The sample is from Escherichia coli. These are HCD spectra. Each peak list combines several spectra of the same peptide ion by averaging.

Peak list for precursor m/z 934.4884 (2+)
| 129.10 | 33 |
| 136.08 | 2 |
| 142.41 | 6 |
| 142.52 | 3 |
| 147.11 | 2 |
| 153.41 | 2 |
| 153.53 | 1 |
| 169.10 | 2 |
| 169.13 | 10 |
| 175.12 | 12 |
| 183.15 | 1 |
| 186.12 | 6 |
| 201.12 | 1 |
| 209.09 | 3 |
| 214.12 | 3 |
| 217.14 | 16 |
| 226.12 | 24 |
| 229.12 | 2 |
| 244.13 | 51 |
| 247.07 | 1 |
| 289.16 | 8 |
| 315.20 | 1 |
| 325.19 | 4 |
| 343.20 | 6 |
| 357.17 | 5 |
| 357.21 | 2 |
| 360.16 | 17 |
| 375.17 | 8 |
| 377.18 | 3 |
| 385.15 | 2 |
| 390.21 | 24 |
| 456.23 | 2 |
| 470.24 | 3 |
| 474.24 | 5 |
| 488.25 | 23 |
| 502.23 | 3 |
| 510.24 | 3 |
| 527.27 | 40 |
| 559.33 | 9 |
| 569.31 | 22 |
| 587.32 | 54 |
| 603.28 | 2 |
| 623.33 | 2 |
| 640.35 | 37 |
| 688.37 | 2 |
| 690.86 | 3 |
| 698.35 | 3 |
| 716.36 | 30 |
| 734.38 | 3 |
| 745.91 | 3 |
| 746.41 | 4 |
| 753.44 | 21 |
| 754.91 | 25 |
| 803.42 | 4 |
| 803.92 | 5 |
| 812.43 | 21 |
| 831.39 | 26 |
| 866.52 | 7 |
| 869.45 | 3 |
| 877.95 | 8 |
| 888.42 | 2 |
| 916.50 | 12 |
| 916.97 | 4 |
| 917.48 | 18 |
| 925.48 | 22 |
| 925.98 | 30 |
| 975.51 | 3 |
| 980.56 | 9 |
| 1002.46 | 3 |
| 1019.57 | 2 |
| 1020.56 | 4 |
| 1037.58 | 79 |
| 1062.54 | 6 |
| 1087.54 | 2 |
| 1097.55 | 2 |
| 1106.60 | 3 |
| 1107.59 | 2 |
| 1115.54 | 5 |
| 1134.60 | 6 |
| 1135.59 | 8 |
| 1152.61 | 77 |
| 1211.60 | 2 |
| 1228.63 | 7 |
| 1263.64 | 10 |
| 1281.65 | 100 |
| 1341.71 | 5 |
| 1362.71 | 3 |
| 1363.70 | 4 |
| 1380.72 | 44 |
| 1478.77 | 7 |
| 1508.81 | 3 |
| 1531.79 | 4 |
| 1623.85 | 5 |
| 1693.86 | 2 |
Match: LMDKVEN(deam)GNIILHTNR
How sure: confident
Mods: deamidation on N7
Elemental formula: C79H134N24O26S
Theoretical neutral mass: 1866.9622 Da
Source protein: Thioredoxin reductase (trxB, P0A9P4)
Residues the ladder does not order: none
Identified fragments:
y11+: 1281.65
y9+: 1037.58
y10+: 1152.61
b5+: 587.32
int. DK: 244.13
y12+: 1380.72
y4+: 527.27
y5+: 640.35
b6+: 716.36
parent-NH3++: 925.98
b7+: 831.39
y13++: 754.91
y3+: 390.21
b4+: 488.25
parent-H2O++: 925.48
b5-H2O+: 569.31
y14++: 812.43
y6+: 753.44
b3+: 360.16
a2+: 217.14
y1+: 175.12
y11-H2O+: 1263.64
a5+: 559.33
y8+: 980.56
int. MDK: 375.17
y2+: 289.16
y10-NH3+: 1135.59
y15++: 877.95
y7+: 866.52
b13+: 1478.77
b11+: 1228.63
int. DKV: 343.20
y10-H2O+: 1134.60
y14+: 1623.85
b12+: 1341.71
b10+: 1115.54
y14-NH3++: 803.92
int. MDKV: 474.24
y13-NH3++: 746.41
y14-H2O++: 803.42
y9-NH3+: 1020.56
y12-NH3+: 1363.70
y12++: 690.86
y13-H2O++: 745.91
b4-H2O+: 470.24
y12-H2O+: 1362.71
y4-NH3+: 510.24
b9+: 1002.46
y13+: 1508.81
b6-H2O+: 698.35
a6+: 688.37
y5-NH3+: 623.33
int. VE: 229.12
a10+: 1087.54
b15+: 1693.86
b11-NH3+: 1211.60
y9-H2O+: 1019.57
int. KVE: 357.21
int. MD: 247.07
int. VE-CO: 201.12